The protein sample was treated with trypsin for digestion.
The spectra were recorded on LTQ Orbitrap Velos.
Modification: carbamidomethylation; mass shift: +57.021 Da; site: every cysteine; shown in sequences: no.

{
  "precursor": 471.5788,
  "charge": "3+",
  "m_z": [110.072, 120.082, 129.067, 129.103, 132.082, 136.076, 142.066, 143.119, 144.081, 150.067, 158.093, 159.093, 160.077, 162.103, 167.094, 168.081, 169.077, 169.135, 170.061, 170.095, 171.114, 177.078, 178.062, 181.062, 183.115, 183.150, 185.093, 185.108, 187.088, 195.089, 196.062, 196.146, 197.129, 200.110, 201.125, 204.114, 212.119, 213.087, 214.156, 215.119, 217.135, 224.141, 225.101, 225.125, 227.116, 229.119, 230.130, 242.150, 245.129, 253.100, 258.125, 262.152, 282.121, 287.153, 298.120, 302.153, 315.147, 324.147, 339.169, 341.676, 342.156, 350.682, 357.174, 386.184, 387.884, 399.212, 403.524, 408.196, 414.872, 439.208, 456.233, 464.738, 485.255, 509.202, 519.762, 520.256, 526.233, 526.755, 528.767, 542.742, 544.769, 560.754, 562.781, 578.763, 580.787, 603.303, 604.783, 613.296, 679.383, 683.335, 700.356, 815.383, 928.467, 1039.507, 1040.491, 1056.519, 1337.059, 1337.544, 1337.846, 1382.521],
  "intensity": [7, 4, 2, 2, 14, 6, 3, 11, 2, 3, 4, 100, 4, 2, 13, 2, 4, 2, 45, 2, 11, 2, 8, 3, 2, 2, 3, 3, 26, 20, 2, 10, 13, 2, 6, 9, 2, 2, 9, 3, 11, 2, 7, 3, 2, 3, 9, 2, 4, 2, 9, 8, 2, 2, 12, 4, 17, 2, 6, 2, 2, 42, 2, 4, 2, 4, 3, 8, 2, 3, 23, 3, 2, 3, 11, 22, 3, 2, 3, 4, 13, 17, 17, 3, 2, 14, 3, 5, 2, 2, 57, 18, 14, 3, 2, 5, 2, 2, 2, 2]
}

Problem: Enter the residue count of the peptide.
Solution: Residues: 12.

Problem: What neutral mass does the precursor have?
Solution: Multiplying (m/z − 1.00728) by 3 gives a neutral mass of 1411.715 Da.

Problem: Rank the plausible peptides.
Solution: VAWQIDPFGHSR, very strong, 99%

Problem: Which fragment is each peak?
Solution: {"110.072": "imm(H)", "120.082": "imm(F)", "143.119": "a2", "158.093": "y1-NH3", "159.093": "imm(W)", "167.094": "GH-CO internal", "171.114": "b2", "185.093": "DP-CO internal", "195.089": "GH internal", "200.110": "y3++", "201.125": "ID-CO internal", "213.087": "DP internal", "214.156": "QI-CO internal", "225.101": "HS internal", "229.119": "ID internal", "230.130": "AW-CO internal", "242.150": "QI internal", "245.129": "y2-NH3", "258.125": "AW internal", "262.152": "y2", "282.121": "GHS internal", "287.153": "WQ-CO internal", "302.153": "y5++", "315.147": "WQ internal", "341.676": "y6-H2O++", "342.156": "FGH internal", "350.682": "y6++", "386.184": "AWQ internal", "399.212": "y3", "408.196": "y7++", "414.872": "y10+++", "439.208": "y4-NH3", "456.233": "y4", "464.738": "y8++", "485.255": "b4", "519.762": "y9-H2O++", "520.256": "y9-NH3++", "528.767": "y9++", "603.303": "y5", "613.296": "y10-NH3++", "683.335": "y6-NH3", "700.356": "y6", "815.383": "y7", "928.467": "y8", "1039.507": "y9-NH3", "1056.519": "y9"}